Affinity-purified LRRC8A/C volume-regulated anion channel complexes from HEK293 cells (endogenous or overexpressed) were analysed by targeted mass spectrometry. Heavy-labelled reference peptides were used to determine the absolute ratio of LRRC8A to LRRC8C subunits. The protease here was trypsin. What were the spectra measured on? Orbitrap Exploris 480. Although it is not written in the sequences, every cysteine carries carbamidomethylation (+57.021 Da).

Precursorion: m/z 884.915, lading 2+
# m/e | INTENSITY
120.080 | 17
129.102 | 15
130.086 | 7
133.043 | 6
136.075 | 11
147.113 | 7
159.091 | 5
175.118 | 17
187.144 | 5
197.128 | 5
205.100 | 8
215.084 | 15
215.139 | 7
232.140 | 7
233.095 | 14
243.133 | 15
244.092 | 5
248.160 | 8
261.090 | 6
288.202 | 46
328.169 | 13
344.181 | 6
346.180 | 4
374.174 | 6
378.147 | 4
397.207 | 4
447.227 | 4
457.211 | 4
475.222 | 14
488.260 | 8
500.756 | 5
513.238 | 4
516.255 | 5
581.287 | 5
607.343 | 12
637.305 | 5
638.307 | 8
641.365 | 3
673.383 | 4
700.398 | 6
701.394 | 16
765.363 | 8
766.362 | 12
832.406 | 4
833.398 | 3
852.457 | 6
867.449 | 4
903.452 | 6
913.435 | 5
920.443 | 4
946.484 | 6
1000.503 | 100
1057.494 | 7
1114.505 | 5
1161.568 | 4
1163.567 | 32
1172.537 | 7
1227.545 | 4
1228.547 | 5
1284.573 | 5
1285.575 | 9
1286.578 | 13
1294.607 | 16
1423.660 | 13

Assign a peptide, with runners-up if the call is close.
MTIEMYPSDQVADLR
Certainty: firm, 99%
Competing matches: none

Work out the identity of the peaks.
y9+ 1000.50
y2+ 288.20
y10+ 1163.57
y1+ 175.12
y11+ 1294.61
y6+ 701.39
b2-H2O+ 215.08
int IE 243.13
b4+ 475.22
b2+ 233.10
b3-H2O+ 328.17
y12+ 1423.66
immonium Y 136.08
a2+ 205.10
int TI 215.14
y8+ 903.45
int TIE 344.18
int EM 261.09
int IEM 374.17
y9++ 500.76
int TI-CO 187.14
int TI-H2O 197.13
int DQ 244.09
b3+ 346.18
b4-H2O+ 457.21
a4+ 447.23

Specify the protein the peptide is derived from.
Ubiquitin carboxyl-terminal hydrolase 34 (USP34, Q70CQ2, Homo sapiens), residues 1224 to 1238; it is shared, with other genes numbering 1.